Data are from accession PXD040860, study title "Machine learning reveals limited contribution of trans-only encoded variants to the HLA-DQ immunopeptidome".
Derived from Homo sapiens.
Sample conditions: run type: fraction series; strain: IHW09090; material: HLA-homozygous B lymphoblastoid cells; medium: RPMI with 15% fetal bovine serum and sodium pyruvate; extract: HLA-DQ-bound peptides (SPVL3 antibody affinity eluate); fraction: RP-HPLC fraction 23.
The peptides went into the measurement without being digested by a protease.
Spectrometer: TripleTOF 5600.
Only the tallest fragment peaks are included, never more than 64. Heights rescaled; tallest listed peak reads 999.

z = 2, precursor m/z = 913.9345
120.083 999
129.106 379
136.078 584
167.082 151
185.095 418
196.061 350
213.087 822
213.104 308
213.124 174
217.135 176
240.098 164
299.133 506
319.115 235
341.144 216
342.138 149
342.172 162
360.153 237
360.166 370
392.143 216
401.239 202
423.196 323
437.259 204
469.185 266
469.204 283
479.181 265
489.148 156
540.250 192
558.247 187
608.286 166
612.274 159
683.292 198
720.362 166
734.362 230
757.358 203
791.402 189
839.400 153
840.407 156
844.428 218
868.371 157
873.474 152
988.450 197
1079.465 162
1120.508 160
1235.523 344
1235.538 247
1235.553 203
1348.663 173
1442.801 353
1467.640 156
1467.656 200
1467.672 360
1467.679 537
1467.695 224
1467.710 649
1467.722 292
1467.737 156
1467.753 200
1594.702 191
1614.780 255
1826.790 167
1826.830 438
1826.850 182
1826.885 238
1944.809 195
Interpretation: DPFPNSSTAAKSFEDLT
Conf.: probable, 90%
Calculated monoisotopic mass: 1825.8370 Da
Error: +9.5 ppm
Bonds covered: 4 of 16
Observed mass: 1825.854 Da
Stretches of unproven order: D1-P2, P4-A10, K11-D15, L16-T17
Fragment annotation: 120.083 Imm-F, 213.087 b2+, 299.133 internal PNS, 185.095 a2+, 479.181 internal SFED, 1614.780 y15+, 360.153 b3+, 734.362 y14++, 1467.695 y14+, 392.143 internal FED, 988.450 b10+, 1594.702 b15+, 1826.850 prec+, 840.407 y7+ iso1, 839.400 y7+, 342.138 b3-H2O+